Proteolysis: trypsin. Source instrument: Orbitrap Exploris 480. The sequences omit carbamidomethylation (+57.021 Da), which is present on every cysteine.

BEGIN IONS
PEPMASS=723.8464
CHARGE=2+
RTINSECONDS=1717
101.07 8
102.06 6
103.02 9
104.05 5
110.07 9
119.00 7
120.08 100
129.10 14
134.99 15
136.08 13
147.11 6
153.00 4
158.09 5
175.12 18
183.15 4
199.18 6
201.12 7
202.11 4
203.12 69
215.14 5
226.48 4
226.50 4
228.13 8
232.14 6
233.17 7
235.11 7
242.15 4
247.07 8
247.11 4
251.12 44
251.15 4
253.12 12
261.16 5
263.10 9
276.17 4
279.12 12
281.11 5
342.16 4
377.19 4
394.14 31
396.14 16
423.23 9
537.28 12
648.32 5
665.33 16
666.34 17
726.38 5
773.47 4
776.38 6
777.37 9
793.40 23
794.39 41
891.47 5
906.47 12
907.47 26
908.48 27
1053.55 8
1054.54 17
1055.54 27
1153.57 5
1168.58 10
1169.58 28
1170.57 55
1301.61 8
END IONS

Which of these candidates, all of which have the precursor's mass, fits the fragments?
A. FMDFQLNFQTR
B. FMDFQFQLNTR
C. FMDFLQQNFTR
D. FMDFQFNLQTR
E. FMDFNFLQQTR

Selected: C, FMDFLQQNFTR. Number of matched b and y ions: 8 for A, 7 for B, 11 for C, 7 for D and 7 for E.

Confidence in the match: firm
Interpreted peaks: y1 175.12, y2 276.17, y3 423.23, y4 537.28, y5 665.33, y6 793.40, y7 906.47, y8 1053.55, y9 1168.58, b2 279.12, b3 394.14, y1-NH3 158.09, y5-NH3 648.32, y6-NH3 776.38, a2 251.12, imm. Q 101.07, imm. M 104.05, imm. F 120.08